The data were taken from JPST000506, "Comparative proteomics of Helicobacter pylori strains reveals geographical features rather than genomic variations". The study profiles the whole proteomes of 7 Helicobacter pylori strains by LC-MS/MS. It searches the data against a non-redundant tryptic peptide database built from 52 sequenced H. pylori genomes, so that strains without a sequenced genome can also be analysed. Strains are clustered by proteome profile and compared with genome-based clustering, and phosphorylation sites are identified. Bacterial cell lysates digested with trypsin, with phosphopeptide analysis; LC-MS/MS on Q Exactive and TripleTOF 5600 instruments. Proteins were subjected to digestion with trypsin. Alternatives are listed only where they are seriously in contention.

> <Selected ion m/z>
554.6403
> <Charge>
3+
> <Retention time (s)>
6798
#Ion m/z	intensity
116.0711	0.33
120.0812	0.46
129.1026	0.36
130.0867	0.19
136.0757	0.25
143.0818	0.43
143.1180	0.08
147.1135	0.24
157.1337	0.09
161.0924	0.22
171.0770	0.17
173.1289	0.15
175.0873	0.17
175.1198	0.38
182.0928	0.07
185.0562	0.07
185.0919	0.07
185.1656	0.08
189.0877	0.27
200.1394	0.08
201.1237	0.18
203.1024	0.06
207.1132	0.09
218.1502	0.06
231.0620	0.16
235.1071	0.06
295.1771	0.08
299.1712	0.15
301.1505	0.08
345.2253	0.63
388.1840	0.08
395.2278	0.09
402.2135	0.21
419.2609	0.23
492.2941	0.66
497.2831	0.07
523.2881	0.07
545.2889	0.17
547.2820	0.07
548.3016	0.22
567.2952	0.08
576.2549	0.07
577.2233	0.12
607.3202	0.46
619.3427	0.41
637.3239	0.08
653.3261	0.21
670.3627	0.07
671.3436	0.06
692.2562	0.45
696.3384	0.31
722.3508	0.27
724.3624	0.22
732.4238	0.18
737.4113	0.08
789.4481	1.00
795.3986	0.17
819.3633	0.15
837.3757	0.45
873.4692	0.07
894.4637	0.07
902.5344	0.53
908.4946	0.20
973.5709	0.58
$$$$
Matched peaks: {"129.10": "y1-H2O", "130.09": "y1-NH3", "147.11": "y1", "161.09": "a2", "171.08": "b2-H2O", "189.09": "b2", "299.17": "int. ANL", "388.18": "int. TTAN", "395.23": "y8++", "419.26": "y4", "548.30": "y5", "576.25": "b6", "619.34": "y6", "671.34": "b7-H2O", "732.42": "y7", "737.41": "y15++", "789.45": "y8", "873.47": "b9", "902.53": "y9", "973.57": "y10"}
Likeliest peptide: STTTANLAIGLAESGKK
Estimated confidence: 99%
Mods: none
Elemental formula: C70H124N20O26
Calculated monoisotopic mass: 1660.8996 Da
Error: -0.3 ppm
Explained intensity: 38%
Bonds covered: 10 of 16
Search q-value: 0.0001
Source protein: Septum site-determining protein MinD (minD, O25098)
Location: 17-33
Residues whose order the peaks leave open: S1-T2, T3-N6, S14-K16